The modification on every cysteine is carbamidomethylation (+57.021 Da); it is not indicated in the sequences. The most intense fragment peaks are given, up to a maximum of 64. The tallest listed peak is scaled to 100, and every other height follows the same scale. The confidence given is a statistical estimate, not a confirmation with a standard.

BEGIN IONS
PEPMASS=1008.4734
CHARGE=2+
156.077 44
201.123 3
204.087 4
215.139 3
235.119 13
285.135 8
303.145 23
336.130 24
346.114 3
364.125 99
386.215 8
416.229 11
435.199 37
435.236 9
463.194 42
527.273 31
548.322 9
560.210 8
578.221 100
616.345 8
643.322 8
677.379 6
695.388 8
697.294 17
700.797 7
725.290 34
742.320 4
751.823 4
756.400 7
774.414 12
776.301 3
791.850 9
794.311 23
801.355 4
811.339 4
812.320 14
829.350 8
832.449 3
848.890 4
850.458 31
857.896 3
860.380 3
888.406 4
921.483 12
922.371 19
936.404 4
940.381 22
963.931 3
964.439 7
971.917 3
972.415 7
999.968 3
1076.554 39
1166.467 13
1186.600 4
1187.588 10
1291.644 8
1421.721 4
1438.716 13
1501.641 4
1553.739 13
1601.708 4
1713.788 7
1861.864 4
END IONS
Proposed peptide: (pyro)-QDHVDFSQPEPHTVLFH
Conf.: probable, 90%
Close rivals: none close
Elemental formula: C92H126N24O28
Precursor error: +7.4 ppm
Protein: Semaphorin-7A (Sema7a, Q9QUR8)
Organism: Mus musculus
Ion assignments:
156.077 → y1
201.123 → TV internal
235.119 → PH internal
285.135 → y2-18
303.145 → y2
336.130 → a3
346.114 → b3-18
364.125 → b3
416.229 → y3
435.199 → a4
435.236 → PHTV internal
463.194 → b4
548.322 → PHTVL internal
560.210 → b5-18
578.221 → b5
616.345 → y5
695.388 → PHTVLF internal
697.294 → a6
700.797 → b12^2
725.290 → b6
742.320 → b13-18^2
791.850 → b14-18^2
794.311 → b7-18
812.320 → b7
832.449 → y7-18
848.890 → b15-17^2
850.458 → y7
922.371 → b8-18
940.381 → b8
1076.554 → y9
1166.467 → b10
1186.600 → y10-18
1187.588 → y10-17
1291.644 → y11
1438.716 → y12
1501.641 → b13
1553.739 → y13
1713.788 → b15

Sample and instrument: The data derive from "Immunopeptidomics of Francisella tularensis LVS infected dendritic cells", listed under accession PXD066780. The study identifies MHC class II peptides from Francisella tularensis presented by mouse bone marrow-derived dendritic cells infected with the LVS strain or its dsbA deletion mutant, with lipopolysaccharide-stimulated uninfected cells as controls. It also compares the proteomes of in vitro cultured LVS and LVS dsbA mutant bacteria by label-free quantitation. The peptides under study were measured in the absence of a protease digestion step. The instrument used was Q Exactive.